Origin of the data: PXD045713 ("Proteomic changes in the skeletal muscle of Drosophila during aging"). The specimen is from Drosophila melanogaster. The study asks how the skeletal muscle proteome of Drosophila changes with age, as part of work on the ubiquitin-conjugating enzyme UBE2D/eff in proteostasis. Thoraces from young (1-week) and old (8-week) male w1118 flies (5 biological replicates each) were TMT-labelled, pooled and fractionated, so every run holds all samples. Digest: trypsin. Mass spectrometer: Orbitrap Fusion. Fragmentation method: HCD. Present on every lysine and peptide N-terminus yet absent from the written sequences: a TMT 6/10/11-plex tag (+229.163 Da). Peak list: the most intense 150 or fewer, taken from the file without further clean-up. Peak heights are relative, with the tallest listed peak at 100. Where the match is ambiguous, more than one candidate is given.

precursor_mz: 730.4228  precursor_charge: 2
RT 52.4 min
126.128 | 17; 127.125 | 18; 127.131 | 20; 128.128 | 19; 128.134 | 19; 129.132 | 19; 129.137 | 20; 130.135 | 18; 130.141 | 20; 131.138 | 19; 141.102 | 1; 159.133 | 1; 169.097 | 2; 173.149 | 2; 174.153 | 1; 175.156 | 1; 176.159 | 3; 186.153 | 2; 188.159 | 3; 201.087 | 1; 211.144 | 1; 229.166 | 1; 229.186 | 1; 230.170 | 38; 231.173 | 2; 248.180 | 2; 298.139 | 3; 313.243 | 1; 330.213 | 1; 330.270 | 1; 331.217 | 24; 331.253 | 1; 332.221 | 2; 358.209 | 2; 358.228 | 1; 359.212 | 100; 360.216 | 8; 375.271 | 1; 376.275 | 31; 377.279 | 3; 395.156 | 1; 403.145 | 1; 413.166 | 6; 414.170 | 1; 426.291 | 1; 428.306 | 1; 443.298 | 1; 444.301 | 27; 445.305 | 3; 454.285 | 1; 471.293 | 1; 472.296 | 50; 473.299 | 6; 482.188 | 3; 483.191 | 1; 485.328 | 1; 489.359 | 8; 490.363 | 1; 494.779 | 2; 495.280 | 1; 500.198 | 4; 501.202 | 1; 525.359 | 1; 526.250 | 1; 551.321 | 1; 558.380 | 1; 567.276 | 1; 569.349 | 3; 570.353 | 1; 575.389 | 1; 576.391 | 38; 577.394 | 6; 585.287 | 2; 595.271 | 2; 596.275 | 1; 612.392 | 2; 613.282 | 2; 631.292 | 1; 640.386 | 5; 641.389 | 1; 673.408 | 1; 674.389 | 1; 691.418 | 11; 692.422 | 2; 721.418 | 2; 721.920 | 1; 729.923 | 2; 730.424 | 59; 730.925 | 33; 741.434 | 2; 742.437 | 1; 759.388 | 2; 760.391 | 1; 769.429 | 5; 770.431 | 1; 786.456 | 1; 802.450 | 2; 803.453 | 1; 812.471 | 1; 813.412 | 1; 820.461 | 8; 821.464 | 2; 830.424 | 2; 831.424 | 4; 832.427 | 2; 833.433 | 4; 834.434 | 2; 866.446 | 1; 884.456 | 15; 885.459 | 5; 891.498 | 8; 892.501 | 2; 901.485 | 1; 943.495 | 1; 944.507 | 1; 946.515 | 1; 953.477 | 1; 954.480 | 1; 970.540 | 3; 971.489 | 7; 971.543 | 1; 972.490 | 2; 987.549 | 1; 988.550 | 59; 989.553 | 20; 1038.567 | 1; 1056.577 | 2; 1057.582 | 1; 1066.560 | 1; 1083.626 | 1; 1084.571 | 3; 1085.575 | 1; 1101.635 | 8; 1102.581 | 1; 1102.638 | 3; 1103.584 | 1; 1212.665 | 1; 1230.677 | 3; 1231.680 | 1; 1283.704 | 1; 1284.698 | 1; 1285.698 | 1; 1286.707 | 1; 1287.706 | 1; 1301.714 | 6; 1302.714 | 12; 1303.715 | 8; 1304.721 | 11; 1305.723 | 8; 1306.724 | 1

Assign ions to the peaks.
376.275 is y1 +K, 489.359 is y2 +I, 576.391 is y3 +S, 691.418 is y4 +D, 820.461 is y5 +E, 891.498 is y6 +A, 988.550 is y7 +P, 494.779 is y7^2, 1101.635 is y8 +I, 551.321 is y8^2, 359.212 is b1 +E, 472.296 is b2 +I, 569.349 is b3 +P, 640.386 is b4 +A, 769.429 is b5 +E, 884.456 is b6 +D, 971.489 is b7 +S, 1084.571 is b8 +I, 558.380 is y3-H2O, 673.408 is y4-H2O, 674.389 is y4-NH3, 802.450 is y5-H2O, 970.540 is y7-H2O, 1083.626 is y8-H2O, 454.285 is b2-H2O, 866.446 is b6-H2O, 953.477 is b7-H2O, 1066.560 is b8-H2O, 331.217 is a1, 444.301 is a2, 612.392 is a4, 741.434 is a5, 943.495 is a7, 1056.577 is a8, 721.418 is prec-H2O^2, 730.424 is prec^2, 141.102 is PA-CO internal, 169.097 is PA internal, 201.087 is AE internal, 211.144 is IP internal, 298.139 is PAE internal, 403.145 is AEDS internal, 413.166 is PAED internal, 500.198 is PAEDS internal, 613.282 is PAEDSI internal, 230.170 is intact tag, 126.128 is tag reporter, 127.125 is tag reporter, 127.131 is tag reporter, 128.128 is tag reporter, 128.134 is tag reporter, 129.132 is tag reporter, 129.137 is tag reporter, 130.135 is tag reporter, 130.141 is tag reporter, 131.138 is tag reporter, 231.173 is intact tag 13C, 332.221 is a1 13C, 360.216 is b1 13C, 377.279 is y1 13C, 414.170 is PAED internal 13C, 445.305 is a2 13C, 473.299 is b2 13C, 490.363 is y2 13C, 495.280 is y7^2 13C, 501.202 is PAEDS internal 13C, 570.353 is b3 13C, 577.394 is y3 13C, 641.389 is b4 13C, 692.422 is y4 13C, 721.920 is prec-H2O^2 13C, 730.925 is prec^2 13C, 742.437 is a5 13C, 770.431 is b5 13C, 803.453 is y5-H2O 13C, 821.464 is y5 13C, 885.459 is b6 13C, 892.501 is y6 13C, 944.507 is a7 13C, 954.480 is b7-H2O 13C, 971.543 is y7-H2O 13C, 972.490 is b7 13C, 989.553 is y7 13C, 1057.582 is a8 13C, 1085.575 is b8 13C, 1102.638 is y8 13C

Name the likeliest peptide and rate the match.
EIPAEDSIK
Conf.: 0.99